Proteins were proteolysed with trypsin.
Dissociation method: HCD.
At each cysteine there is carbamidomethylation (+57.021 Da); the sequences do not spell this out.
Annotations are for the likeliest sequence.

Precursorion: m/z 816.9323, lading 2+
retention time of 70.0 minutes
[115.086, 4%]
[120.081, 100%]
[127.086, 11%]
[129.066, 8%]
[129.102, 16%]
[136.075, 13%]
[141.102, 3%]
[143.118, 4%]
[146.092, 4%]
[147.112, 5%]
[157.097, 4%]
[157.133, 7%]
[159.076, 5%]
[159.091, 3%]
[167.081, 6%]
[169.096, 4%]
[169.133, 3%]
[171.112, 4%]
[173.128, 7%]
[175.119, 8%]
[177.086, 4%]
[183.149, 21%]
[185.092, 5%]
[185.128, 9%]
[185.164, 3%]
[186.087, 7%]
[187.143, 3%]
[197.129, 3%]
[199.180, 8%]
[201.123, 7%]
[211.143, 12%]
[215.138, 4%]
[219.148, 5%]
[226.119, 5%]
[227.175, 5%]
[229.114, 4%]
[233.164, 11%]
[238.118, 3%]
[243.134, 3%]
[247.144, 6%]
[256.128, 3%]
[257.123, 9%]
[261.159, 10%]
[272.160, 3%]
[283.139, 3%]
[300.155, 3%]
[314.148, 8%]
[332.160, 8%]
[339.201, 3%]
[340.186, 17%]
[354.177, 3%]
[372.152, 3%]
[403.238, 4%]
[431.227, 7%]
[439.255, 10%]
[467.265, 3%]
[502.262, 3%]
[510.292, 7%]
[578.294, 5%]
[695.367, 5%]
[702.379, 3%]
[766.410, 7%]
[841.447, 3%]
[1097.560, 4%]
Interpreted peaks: y2 = 177.086, b2 = 129.066, b3 = 257.123, b4 = 354.177, b5 = 467.265, b7 = 695.367, b8 = 766.410, b11 = 1097.560, y2-H2O = 159.076, y3-H2O = 272.160, b6-H2O = 578.294, int(APS-H2O) = 238.118, int(APS) = 256.128, int(GQP) = 283.139, int(EVA) = 300.155, int(PSF-H2O) = 314.148, int(PSF) = 332.160, int(QPI) = 339.201, int(PIE) = 340.186, int(PSFV) = 431.227, int(PIEV) = 439.255, int(PIEVA) = 510.292, Imm-F = 120.081
Shortlist:
1) AGQPIEVAPSFVFLAS 80%
2) something unlisted 20%
Precursor neutral mass: 1631.850 Da